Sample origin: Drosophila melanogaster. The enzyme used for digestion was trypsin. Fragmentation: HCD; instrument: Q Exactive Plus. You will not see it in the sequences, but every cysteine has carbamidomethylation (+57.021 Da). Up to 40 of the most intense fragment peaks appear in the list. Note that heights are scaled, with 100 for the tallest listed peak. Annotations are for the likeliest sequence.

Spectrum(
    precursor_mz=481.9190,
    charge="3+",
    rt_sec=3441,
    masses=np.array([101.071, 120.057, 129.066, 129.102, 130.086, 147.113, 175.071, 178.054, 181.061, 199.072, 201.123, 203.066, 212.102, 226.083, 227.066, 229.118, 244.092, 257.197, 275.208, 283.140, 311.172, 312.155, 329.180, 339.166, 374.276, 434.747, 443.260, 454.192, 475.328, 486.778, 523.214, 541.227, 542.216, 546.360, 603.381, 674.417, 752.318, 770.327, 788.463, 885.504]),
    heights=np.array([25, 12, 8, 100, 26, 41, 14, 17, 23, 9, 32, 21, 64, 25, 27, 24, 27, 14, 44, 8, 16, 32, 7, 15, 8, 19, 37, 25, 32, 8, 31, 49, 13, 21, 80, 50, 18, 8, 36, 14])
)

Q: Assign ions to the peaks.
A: 147.113 [y1 +K] | 275.208 [y2 +K] | 374.276 [y3 +V] | 475.328 [y4 +T] | 546.360 [y5 +A] | 603.381 [y6 +G] | 674.417 [y7 +A] | 788.463 [y8 +N] | 885.504 [y9 +P] | 443.260 [y9 2+] | 486.778 [y10 2+ +S] | 244.092 [b2 +QD] | 770.327 [b7] | 129.102 [y1-H2O] | 130.086 [y1-NH3] | 257.197 [y2-H2O] | 434.747 [y9-NH3 2+] | 226.083 [b2-H2O] | 227.066 [b2-NH3] | 339.166 [b3-H2O] | 454.192 [b4-H2O] | 541.227 [b5-H2O] | 752.318 [b7-H2O] | 101.071 [a1] | 329.180 [a3] | 129.066 [int(AG)] | 175.071 [int(DS-CO)] | 201.123 [int(TV)] | 203.066 [int(DS)] | 212.102 [int(PN)] | 229.118 [int(DI)] | 283.140 [int(PNA)]

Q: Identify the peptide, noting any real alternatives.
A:
- QDIDSPNAGATVKK [0.99]

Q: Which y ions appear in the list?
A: y1, y2, y3, y4, y5, y6, y7, y8, y9 and y10.

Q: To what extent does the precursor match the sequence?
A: Expected m/z 481.9195; deviation -0.9 ppm.

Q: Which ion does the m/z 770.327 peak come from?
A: m/z 770.327 is labelled b7, which refers to the first 7 residues (QDIDSPN), charge 1+.

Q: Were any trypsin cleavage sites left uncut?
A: The chain stayed uncut after K13, which makes 1.